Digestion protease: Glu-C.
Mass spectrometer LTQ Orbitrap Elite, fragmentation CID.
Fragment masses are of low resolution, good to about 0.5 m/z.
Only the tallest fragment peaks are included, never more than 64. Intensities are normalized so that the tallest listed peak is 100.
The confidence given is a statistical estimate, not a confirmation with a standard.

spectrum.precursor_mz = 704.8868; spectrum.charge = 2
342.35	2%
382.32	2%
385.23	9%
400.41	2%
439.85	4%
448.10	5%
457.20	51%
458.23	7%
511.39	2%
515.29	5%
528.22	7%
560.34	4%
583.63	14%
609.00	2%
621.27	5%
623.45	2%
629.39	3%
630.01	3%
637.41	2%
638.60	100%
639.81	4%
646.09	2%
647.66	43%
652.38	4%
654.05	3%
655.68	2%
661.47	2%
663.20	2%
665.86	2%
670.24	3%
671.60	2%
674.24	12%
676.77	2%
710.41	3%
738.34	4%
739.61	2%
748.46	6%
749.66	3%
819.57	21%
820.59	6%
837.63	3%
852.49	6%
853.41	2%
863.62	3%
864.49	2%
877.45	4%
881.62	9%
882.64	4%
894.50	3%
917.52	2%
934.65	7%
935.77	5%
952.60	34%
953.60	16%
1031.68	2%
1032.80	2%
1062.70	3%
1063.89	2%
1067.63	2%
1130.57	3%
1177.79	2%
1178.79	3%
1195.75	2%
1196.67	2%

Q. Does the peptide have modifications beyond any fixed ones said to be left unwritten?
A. None.

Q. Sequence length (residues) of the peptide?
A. A total of 13 residues.

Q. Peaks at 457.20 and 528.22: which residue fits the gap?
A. Observed 71.02, residue mass 71.04, matched to alanine (A).

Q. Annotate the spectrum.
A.
515.29  y5
881.62  y8
952.60  y9
1067.63  y10
1195.75  y11
457.20  b4
528.22  b5
738.34  b7
894.50  b8
638.60  b12 2+
877.45  b8-NH3
1130.57  b11-NH3
710.41  a7
458.23  b4 iso1
882.64  y8 iso1
953.60  y9 iso1
1196.67  y11 iso1

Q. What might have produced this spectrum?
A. GRQDAPIRPGVKD (confidence 99%)

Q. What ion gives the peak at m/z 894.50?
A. mz=894.50; ion=b8; description=the first 8 residues (GRQDAPIR), charge 1+

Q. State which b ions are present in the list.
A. b4, b5, b7, b8 and b12.